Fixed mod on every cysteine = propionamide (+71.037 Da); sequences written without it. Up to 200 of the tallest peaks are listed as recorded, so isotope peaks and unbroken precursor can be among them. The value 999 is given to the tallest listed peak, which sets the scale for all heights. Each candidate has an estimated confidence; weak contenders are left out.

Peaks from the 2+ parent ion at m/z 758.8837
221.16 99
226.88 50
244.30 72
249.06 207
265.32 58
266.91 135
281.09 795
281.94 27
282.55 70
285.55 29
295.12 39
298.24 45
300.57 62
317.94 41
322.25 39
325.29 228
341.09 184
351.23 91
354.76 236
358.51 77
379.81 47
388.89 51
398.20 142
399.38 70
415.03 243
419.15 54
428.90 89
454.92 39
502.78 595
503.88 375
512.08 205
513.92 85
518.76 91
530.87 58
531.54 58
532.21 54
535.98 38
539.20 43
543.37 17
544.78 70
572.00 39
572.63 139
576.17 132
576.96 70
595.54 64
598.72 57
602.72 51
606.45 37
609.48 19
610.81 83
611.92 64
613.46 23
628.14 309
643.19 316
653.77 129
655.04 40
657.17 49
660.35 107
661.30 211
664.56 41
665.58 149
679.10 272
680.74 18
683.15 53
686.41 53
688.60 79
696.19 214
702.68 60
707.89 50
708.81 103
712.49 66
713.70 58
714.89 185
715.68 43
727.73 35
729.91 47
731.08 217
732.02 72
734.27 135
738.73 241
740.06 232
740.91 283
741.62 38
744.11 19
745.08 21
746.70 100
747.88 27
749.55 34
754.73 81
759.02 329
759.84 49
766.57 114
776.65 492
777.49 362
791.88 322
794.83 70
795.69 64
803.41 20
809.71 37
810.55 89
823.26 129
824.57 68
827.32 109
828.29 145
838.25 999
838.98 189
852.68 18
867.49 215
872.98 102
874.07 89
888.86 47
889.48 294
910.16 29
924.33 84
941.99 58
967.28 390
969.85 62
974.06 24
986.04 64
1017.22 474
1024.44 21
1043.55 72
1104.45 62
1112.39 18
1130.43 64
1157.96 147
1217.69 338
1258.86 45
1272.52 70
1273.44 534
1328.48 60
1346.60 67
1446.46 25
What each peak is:
628.14 → y6
838.25 → y8 +PL
967.28 → y9 +E
1217.69 → y11 +SY
679.10 → b6
889.48 → b8 +PL
1043.55 → b10 +PG
1273.44 → b12 +DD
341.09 → y3-H2O
1112.39 → y10-H2O
532.21 → b5-H2O
661.30 → b6-H2O
Suggested sequence: SVISYEPLPGDDPK (confident, 99%)
Modifications: none; Molecular formula: C68H105N15O24; Theoretical neutral mass: 1515.7457 Da; Backbone bonds with an ion: 6 of 13; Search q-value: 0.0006; Species: Desulfovibrio falkowii; Precursor neutral mass: 1515.753 Da

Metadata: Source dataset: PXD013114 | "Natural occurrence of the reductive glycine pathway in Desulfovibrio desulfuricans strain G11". This sample is of Desulfovibrio falkowii origin. Recorded for this sample: strain: G11 (DSM 7057); material: cells; medium: heterotrophic (acetate/H2/CO2/sulphate); time: late exponential phase. Proteolysis was carried out with trypsin. Tandem mass spectra were obtained on LTQ Orbitrap by means of CID fragmentation. Fragment tolerance: 0.5 m/z.